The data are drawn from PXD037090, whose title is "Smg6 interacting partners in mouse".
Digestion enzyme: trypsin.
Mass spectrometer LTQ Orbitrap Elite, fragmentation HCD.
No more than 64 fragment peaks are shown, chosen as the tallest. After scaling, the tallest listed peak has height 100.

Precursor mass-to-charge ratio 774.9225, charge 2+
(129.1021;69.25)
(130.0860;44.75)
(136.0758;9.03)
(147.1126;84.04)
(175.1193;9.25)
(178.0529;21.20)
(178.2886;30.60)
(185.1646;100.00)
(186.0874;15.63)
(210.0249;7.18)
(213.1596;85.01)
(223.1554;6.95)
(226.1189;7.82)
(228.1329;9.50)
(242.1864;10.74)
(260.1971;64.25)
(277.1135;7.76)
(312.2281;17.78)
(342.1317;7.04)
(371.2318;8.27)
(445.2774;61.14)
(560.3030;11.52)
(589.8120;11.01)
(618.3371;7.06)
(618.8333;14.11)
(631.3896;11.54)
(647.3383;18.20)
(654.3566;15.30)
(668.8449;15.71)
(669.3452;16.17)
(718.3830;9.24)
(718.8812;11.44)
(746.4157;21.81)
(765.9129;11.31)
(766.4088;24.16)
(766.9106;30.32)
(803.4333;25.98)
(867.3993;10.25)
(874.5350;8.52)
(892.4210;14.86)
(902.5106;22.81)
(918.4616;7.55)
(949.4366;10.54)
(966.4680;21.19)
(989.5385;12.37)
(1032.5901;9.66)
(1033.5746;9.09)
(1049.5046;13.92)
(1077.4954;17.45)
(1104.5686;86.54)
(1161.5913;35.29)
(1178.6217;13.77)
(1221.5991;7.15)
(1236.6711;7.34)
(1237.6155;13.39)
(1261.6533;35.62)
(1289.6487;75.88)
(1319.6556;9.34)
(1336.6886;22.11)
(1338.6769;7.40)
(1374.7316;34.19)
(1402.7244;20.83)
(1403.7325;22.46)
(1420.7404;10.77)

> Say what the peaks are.
147.1126 = y1, 260.1971 = y2, 445.2774 = y4, 560.3030 = y5, 647.3383 = y6, 918.4616 = y9, 1237.6155 = y11, 1336.6886 = y12, 668.8449 = y12²⁺, 718.3830 = y13²⁺, 213.1596 = b2, 312.2281 = b3, 631.3896 = b5, 746.4157 = b6, 803.4333 = b7, 902.5106 = b8, 989.5385 = b9, 1104.5686 = b10, 1161.5913 = b11, 1289.6487 = b12, 1402.7244 = b13, 129.1021 = y1-H2O, 130.0860 = y1-NH3, 242.1864 = y2-H2O, 371.2318 = y3-NH3, 1319.6556 = y12-NH3, 185.1646 = a2, 1261.6533 = a12, 1374.7316 = a13, 765.9129 = precursor-H2O²⁺, 766.4088 = precursor-NH3²⁺, 186.0874 = GQ internal, 136.0758 = imm Y, 669.3452 = y12²⁺+i, 718.8812 = y13²⁺+i, 766.9106 = precursor-NH3²⁺+i, 1403.7325 = b13+i

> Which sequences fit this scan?
IVVYRDGVSDGQLK [99%]

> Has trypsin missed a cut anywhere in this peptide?
It contains 1, located after R5.

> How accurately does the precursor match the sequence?
-0.2 ppm, based on a calculated m/z of 774.9227.

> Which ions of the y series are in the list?
y1, y2, y4, y5, y6, y9, y11, y12 and y13.

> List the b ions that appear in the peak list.
b2, b3, b5, b6, b7, b8, b9, b10, b11, b12 and b13.